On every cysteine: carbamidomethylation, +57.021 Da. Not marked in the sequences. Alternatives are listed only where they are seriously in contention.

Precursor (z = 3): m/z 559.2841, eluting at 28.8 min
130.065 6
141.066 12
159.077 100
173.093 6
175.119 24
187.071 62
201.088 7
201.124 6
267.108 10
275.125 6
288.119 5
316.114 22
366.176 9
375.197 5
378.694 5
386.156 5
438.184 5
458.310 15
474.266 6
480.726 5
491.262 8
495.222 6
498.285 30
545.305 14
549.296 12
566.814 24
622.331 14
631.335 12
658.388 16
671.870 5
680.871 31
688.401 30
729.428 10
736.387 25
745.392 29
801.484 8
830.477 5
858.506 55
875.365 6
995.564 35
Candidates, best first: {"DAEVEHHGIETGIIR": "99%"}
Mods: none
Calculated monoisotopic mass: 1674.8325 Da
Explained intensity: 83%
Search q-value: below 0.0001
Protein: Cytochrome bc1 complex cytochrome b subunit (qcrB, Q0RFJ4)
Protein positions: 444-458
Taxon: Frankia alni
Peak labels:
  159.077 a2
  173.093 internal AE-CO
  175.119 y1
  187.071 b2
  201.088 internal AE
  267.108 internal EH
  275.125 internal HH
  288.119 a3
  316.114 b3
  366.176 internal VEH
  438.184 b8++
  458.310 y4
  495.222 internal EVEH
  498.285 y9++
  566.814 y10++
  622.331 y11-H2O++
  631.335 y11++
  671.870 y12-H2O++
  680.871 y12++
  688.401 y6
  736.387 y13-H2O++
  745.392 y13++
  801.484 y7
  858.506 y8
  875.365 b8
  995.564 y9

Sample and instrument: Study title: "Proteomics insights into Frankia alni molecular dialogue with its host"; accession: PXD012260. The sample was prepared from Frankia alni ACN14a. Sample details: strain: ACN14a. Digested with trypsin. Data were collected on Q Exactive.